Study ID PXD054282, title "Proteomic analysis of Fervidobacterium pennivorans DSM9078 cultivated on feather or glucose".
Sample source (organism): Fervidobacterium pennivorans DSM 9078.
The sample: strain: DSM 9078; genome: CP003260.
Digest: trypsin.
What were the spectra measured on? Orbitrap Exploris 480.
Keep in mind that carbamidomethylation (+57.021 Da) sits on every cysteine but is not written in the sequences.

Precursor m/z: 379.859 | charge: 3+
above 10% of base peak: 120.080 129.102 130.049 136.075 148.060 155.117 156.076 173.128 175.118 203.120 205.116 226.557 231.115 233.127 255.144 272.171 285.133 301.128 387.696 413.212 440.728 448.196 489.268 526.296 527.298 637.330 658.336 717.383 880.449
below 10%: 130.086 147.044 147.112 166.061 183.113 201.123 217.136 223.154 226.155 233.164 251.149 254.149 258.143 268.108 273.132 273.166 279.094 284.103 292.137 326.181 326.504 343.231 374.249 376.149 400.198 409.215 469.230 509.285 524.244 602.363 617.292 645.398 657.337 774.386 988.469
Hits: {"TVYHIDAYR": "98%"}
Mods: none
Matched intensity: 20%
Backbone bonds with an ion: 6 of 8
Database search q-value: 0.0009
From protein: tRNA threonylcarbamoyladenosine biosynthesis protein TsaE (Ferpe_0207, H9UA15)
Position in protein: 80-88
Protein's organism: Fervidobacterium pennivorans
Ions assigned:
ion	m/z
Y immonium	136.08
a2+	173.13
y1+	175.12
y5+	637.33
y6++	387.70
y3++	205.12
y4+	524.24
y3+	409.22
b2+	201.12
b2-H2O+	183.11
y7++	469.23
internal VYH	400.20
y6+	774.39